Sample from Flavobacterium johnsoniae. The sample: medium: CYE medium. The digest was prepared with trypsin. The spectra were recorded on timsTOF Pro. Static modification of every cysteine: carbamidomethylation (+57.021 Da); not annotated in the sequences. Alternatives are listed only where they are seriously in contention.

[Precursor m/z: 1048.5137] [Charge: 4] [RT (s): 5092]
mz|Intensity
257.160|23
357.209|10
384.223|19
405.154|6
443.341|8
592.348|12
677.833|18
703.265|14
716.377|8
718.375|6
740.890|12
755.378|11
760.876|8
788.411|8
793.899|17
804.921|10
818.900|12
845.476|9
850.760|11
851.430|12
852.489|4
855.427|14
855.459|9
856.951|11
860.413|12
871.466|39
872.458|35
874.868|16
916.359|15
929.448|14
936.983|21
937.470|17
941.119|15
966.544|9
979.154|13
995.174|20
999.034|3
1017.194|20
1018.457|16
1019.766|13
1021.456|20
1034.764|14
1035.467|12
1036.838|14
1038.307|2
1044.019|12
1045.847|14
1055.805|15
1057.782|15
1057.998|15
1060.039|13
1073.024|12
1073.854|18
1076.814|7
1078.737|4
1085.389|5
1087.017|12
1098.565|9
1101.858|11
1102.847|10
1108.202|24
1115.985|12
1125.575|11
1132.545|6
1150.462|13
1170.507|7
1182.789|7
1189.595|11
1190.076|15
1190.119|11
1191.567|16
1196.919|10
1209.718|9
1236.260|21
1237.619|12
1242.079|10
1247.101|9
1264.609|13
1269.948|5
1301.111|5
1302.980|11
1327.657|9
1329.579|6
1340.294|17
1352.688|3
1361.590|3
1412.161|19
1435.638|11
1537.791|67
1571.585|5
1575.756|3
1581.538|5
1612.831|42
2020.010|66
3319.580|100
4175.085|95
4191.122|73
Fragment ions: b7 = 716.377, y14++ = 740.890, b8-H2O = 755.378, y15-NH3++ = 760.876, y16++ = 804.921, y8 = 852.489, b9-NH3 = 855.427, y17++ = 855.459, b9 = 872.458, y18++ = 936.983, precursor-H2O++++ = 1044.019, y20++ = 1060.039, y34+++ = 1196.919, y23-NH3++ = 1237.619, y15 = 1537.791, y19 = 2020.010, y31 = 3319.580
Top candidate: N[+0.9840]GLVSMLGVTNGNLNQSNEEVFYTAGPNTNTTHSPSILAK [30%]; NGLVSMLGVTN[+0.9840]GNLNQSNEEVFYTAGPNTNTTHSPSILAK [10%]; NGLVSMLGVTNGNLN[+0.9840]QSNEEVFYTAGPNTNTTHSPSILAK [10%]; NGLVSMLGVTNGNLNQSN[+0.9840]EEVFYTAGPNTNTTHSPSILAK [10%]; another sequence or form [40%]
Measured neutral mass: 4190.026 Da